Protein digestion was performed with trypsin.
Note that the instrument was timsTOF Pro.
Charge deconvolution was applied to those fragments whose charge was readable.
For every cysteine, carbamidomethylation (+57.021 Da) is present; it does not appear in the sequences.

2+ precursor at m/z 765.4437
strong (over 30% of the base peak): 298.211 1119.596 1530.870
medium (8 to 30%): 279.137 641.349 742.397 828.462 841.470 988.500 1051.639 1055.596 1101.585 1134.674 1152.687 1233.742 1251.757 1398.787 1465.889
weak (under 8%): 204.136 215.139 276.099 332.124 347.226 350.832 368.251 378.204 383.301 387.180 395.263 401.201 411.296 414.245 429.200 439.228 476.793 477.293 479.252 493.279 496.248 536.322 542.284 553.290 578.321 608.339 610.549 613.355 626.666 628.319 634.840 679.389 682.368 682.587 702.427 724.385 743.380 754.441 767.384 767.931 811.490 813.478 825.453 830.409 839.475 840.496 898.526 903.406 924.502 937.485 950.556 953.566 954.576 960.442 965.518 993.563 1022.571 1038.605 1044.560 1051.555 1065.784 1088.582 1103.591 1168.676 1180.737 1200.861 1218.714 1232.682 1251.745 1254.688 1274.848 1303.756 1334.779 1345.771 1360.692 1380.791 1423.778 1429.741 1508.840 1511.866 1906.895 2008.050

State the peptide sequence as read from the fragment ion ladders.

The precursor ion (m/z 765.4437, charge 2+) has a neutral mass of 1528.873 Da.

y ladder from the C-terminus, baseline water + proton = 19.018:
y2 279.137: +260.119 = a gap (could be L/I + M(+15.99), or P + Y, in either order)
y3 378.204: +99.067 = V
y4 479.252: +101.048 = T
y5 578.321: +99.069 = V
y7 828.462: +250.141 = a gap (could be H + L/I, in either order)
y8 965.518: +137.056 = H
y10 1119.596: +154.078 = a gap (could be G + P, in either order)
y11 1232.682: +113.086 = L/I
y12 1345.771: +113.089 = L/I
Last y ion to MH+: 184.11 = a gap (could be A + L/I, in either order)

Start at 1.007 (a proton) and follow the b series from the N-terminus:
b ion 298.211: +297.204 = a gap that this step does not resolve
b ion 411.296: +113.085 = L/I
b ion 702.427: +291.131 = a gap (could be Q + Y, in either order)
b ion 839.475: +137.048 = H
b ion 1051.639: +212.164 = a gap (could be L/I + V, in either order)
b ion 1152.687: +101.048 = T
b ion 1251.757: +99.070 = V
b ion 1398.787: +147.030 = M(+15.99)
MH+ minus water minus the last b ion: 113.08 = L/I

The complement of y 578.321 lies 113.09 from b 839.475: L/I

Combined: (184.11 Da)LL(154.078 Da)HHLVTVM(ox)L. These steps give only the mass of each gap. L stands for leucine or isoleucine, which have the same mass.

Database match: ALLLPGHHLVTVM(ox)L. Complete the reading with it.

184.11 = AL (calculated 184.121)
154.078 = PG (calculated 154.074)
Its calculated mass is 1528.880 Da, and the precursor gives 1528.873.

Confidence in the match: 0.99
Assignments:
| m/z | ion |
|---|---|
| 215.14 | y(2)-CH4SO+ |
| 279.14 | y(2)+ |
| 298.21 | b(3)+ |
| 378.20 | y(3)+ |
| 383.30 | a(4)+ |
| 411.30 | b(4)+ |
| 429.20 | internal PGHH |
| 476.79 | b(9)++ |
| 477.29 | b(9)++ iso1 |
| 479.25 | y(4)+ |
| 542.28 | internal PGHHL |
| 578.32 | y(5)+ |
| 641.35 | internal PGHHLV |
| 702.43 | b(7)+ |
| 811.49 | a(8)+ |
| 828.46 | y(7)+ |
| 839.48 | b(8)+ |
| 965.52 | y(8)+ |
| 1051.64 | b(10)+ |
| 1055.60 | y(10)-CH4SO+ |
| 1101.59 | y(10)-H2O+ |
| 1119.60 | y(10)+ |
| 1134.67 | b(11)-H2O+ |
| 1152.69 | b(11)+ |
| 1168.68 | y(11)-CH4SO+ |
| 1232.68 | y(11)+ |
| 1233.74 | b(12)-H2O+ |
| 1251.76 | b(12)+ |
| 1345.77 | y(12)+ |
| 1380.79 | b(13)-H2O+ |
| 1398.79 | b(13)+ |